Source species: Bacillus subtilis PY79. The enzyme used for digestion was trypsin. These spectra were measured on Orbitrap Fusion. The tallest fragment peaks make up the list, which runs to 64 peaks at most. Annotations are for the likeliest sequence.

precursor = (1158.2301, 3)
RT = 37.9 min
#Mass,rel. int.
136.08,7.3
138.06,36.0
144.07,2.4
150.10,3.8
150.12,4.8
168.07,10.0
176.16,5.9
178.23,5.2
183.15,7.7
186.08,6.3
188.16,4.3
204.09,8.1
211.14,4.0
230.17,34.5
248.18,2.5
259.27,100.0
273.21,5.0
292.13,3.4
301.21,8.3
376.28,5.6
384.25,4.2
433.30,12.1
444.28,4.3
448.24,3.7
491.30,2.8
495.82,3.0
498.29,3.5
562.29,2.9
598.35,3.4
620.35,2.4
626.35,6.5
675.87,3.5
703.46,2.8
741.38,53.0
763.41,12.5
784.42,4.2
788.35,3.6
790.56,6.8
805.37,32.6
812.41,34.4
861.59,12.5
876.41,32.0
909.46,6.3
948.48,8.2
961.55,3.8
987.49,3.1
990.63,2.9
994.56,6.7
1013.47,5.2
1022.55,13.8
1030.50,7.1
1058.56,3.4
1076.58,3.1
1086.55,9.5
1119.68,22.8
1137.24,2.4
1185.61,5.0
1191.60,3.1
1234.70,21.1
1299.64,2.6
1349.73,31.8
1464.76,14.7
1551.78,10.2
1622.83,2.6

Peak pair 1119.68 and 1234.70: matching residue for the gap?
The gap amounts to 115.02; the matching residue is aspartate (D) at residue mass 115.03.

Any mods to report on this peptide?
Yes, it is modified: a TMT 6/10/11-plex tag on the N-terminus, oxidation on M2, deamidation on N20, a TMT 6/10/11-plex tag on K26 and a TMT 6/10/11-plex tag on K28.

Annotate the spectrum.
376.28 is y1, 433.30 is y2, 790.56 is y3, 861.59 is y4, 990.63 is y5, 495.82 is y5^2+, 1119.68 is y6, 1234.70 is y7, 1349.73 is y8, 1464.76 is y9, 1622.83 is y11, 301.21 is b1, 448.24 is b2, 562.29 is b3, 805.37 is b5, 876.41 is b6, 1086.55 is b8, 384.25 is b2-64, 498.29 is b3-64, 626.35 is b4-64, 741.38 is b5-64, 788.35 is b5-17, 812.41 is b6-64, 909.46 is b7-64, 1022.55 is b8-64, 1185.61 is b9-64, 273.21 is a1, 1058.56 is a8, 136.08 is Imm-Y, 230.17 is cleaved tag

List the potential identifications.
{"[TMT6plex]-AM[Oxidation]NQDAPIYQGSGGGSAASN[Deamidated]DDEEAK[TMT6plex]GK[TMT6plex]": 0.99}

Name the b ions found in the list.
b1, b2, b3, b5, b6 and b8.

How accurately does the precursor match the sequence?
The theoretical value, m/z 1158.2296, yields a relative error of +0.5 ppm.

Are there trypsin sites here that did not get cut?
1, namely after K26.

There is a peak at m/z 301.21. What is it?
The ion b1 gives the peak at m/z 301.21; it corresponds to the first residue (A), charge 1+.